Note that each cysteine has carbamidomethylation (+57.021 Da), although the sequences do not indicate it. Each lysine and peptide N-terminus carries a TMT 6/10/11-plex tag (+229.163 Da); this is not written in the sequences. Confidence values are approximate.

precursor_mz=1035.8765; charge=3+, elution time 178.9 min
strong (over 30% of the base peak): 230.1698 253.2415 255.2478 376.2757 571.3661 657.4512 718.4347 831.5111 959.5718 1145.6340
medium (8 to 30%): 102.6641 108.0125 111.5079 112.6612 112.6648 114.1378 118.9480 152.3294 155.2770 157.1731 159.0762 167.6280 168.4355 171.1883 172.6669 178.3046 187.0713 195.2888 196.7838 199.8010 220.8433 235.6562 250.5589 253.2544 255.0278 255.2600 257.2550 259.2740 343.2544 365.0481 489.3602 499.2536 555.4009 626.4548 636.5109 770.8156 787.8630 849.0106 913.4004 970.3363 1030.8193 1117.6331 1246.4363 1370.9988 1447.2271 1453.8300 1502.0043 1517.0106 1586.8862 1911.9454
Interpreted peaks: y1 +K at 376.2757; y2 +L at 489.3602; y4 +PA at 657.4512; b1 +I at 343.2544; b3 +VE at 571.3661; b4 +F at 718.4347; b5 +L at 831.5111; b6 +Q at 959.5718; b8 +GE at 1145.6340; tag ion at 230.1698
First choice: IVEFLQGEGEVSAMTGDGVNDAPALK
Confidence in the match: fairly confident
PTMs: only the fixed ones | Elemental formula: C130[13C]8H223N31[15N]2O45S | Precursor mass error: -0.9 ppm | Explained intensity: 35% | Bonds covered: 9 of 25 | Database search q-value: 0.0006 | Neutral mass: 3104.608 Da

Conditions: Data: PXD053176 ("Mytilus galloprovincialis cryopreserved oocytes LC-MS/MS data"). The origin of the sample is Mytilus galloprovincialis. Proteolytic enzyme: trypsin. Data were collected on LTQ Orbitrap Elite.